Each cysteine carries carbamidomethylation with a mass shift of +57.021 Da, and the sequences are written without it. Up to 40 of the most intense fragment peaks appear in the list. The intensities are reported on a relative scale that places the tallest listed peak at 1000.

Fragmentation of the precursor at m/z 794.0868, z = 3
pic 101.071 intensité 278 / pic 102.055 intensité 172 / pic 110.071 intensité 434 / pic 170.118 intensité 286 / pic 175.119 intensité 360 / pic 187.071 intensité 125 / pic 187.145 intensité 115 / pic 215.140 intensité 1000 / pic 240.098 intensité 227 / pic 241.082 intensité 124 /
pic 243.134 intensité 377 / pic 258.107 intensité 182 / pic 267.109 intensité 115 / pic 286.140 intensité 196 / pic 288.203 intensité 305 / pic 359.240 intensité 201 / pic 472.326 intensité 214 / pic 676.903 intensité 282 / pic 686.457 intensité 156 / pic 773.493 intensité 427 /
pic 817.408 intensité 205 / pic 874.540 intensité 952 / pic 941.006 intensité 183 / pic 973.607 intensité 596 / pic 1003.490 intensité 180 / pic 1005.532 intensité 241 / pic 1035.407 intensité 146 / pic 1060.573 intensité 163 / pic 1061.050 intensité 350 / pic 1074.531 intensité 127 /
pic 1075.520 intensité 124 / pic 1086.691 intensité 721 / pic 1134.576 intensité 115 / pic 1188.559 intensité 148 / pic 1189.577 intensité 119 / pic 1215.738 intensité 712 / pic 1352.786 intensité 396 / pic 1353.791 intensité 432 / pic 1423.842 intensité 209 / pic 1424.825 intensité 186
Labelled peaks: 101.071 = imm. Q, 102.055 = imm. E, 110.071 = imm. H, 175.119 = y1, 215.140 = a2, 243.134 = b2, 267.109 = internal HE, 288.203 = y2, 359.240 = y3, 472.326 = y4, 676.903 = y11++, 686.457 = y5, 773.493 = y6, 874.540 = y7, 941.006 = y16++, 973.607 = y8, 1005.532 = y17++, 1060.573 = y18-H2O++, 1061.050 = y18-NH3++, 1086.691 = y9, 1215.738 = y10, 1352.786 = y11, 1353.791 = y11 iso1, 1423.842 = y12
Candidate sequences:
- LEQENDDLAHELVTSK[hydroxyisobutyryl]IALR, 90%
PTMs: hydroxyisobutyrylation on K16
Calculated mass: 2379.2282 Da
Precursor mass error: +4.4 ppm
Bond coverage: 15 of 19
Observed mass: 2379.239 Da
Residues the ladder does not order: L1-E2, N5-L8

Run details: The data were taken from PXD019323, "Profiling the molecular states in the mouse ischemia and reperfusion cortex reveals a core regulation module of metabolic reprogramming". The sample was taken from Mus musculus. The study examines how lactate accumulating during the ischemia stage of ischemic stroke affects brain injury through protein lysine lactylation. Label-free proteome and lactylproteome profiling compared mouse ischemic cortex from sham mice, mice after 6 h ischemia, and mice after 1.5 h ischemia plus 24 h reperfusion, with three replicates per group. Brain tissue lysed in 8 M urea, reduced, alkylated, trypsin digested; lactylpeptides enriched with pan anti-lactyllysine antibody beads; nanoLC (EASY-nLC 1000, 15 cm C18) on Q Exactive Plus, DDA top 12. Digestion: trypsin. Mass spectrometer: Q Exactive Plus. Fragmentation method: HCD.